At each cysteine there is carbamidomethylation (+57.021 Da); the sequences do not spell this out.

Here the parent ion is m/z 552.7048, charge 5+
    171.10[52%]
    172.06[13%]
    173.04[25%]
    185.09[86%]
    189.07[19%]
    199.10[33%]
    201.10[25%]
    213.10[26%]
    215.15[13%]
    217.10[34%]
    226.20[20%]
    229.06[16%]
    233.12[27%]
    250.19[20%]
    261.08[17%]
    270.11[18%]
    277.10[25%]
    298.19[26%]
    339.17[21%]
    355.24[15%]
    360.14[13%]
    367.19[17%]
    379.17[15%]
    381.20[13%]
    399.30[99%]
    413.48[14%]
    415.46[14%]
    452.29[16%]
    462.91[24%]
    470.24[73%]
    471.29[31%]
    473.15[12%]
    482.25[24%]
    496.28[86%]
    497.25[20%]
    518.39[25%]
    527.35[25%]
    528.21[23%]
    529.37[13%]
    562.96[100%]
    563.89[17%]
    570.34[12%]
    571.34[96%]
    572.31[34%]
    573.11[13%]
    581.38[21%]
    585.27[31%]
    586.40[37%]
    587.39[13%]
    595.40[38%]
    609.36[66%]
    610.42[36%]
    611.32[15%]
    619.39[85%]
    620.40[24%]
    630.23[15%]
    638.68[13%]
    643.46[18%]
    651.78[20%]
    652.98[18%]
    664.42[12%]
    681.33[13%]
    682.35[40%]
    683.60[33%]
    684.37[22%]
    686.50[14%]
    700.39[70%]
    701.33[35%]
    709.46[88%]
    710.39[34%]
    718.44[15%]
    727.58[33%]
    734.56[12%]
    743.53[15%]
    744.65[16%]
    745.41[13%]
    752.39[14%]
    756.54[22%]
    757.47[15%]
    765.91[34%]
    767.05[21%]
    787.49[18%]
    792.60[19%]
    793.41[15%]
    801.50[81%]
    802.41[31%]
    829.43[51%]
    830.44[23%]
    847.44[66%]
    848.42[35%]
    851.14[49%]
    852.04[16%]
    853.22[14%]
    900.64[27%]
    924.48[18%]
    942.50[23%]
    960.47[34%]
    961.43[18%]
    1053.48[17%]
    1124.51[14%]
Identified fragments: 185.09 y_1 +R(+10.01) | 298.19 y_2 +L | 399.30 y_3 +T | 470.24 y_4 +A | 571.34 y_5 +T | 700.39 y_6 +E | 847.44 y_7 +F | 960.47 y_8 +L | 250.19 b_2 +IK(+8.01) | 379.17 b_3 +E | 595.40 b_10++ | 709.46 b_12++ +LD | 765.91 b_13++ +L | 801.50 b_14++ +A | 851.14 b_15++ +V | 900.64 b_16++ +V | 381.20 y_3-H2O | 452.29 y_4-H2O | 942.50 y_8-H2O | 233.12 b_2-NH3 | 471.29 y_4 isotope | 572.31 y_5 isotope | 701.33 y_6 isotope | 848.42 y_7 isotope | 961.43 y_8 isotope
ID: IK(+8.01)EDEDDK(+8.01)TVLDLAVVLFETATLR(+10.01)
How sure: 99%
Molecular formula: C103[13C]18H201N21[15N]8O42 | Calculated monoisotopic mass: 2758.4851 Da | Mass error: +0.9 ppm | Bonds covered: 15 of 23 | Source protein: Endoplasmin (HSP90B1, P14625) | Taxon: Homo sapiens | Measured neutral mass: 2758.488 Da | Order not shown by the fragments: I1-K2, D4-V10, L11-D12

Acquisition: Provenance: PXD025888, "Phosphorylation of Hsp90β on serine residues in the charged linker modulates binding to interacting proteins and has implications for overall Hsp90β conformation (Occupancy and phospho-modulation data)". Sample: Homo sapiens. The mass spectrometer used for acquisition was Orbitrap Fusion. Fragment tolerance: 0.5 m/z.